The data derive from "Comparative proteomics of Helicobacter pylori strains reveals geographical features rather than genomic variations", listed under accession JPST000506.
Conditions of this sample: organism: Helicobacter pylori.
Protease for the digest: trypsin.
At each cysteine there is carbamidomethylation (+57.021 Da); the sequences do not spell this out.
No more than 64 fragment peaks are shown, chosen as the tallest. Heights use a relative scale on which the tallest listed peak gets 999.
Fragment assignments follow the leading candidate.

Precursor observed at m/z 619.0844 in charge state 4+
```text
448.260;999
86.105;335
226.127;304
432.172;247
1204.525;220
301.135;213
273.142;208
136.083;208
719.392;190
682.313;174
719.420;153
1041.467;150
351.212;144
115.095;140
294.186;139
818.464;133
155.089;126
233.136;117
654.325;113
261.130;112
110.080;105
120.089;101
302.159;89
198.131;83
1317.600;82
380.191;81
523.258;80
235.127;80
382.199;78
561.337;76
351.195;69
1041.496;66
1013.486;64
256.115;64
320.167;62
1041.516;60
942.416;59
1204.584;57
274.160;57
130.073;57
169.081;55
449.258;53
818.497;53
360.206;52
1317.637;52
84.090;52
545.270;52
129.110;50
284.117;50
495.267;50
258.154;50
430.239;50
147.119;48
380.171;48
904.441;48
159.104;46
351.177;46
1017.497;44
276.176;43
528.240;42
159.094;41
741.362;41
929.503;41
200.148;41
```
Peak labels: y4 448.260; b3 432.172; b2 301.135; b5 682.313; y7 719.420; y2 294.186; y8 818.464; int. PYVY 523.258; y5 561.337; b8 1041.496; b7 942.416; b9 1204.584; y7++ 360.206; b10 1317.637; Imm-W 159.094; y9-NH3 929.503
Putative peptide: NWMIHPYVYLIPQVGTLPGFK
Confidence: firm
Chemical formula: C121H177N27O27S
Calculated monoisotopic mass: 2472.3028 Da
Explained intensity: 37%
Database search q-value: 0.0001
Protein: Outer membrane beta-barrel protein HofC (hofC, A0A0T6M6C4)
Protein positions: 264-284
Protein's organism: Helicobacter pylori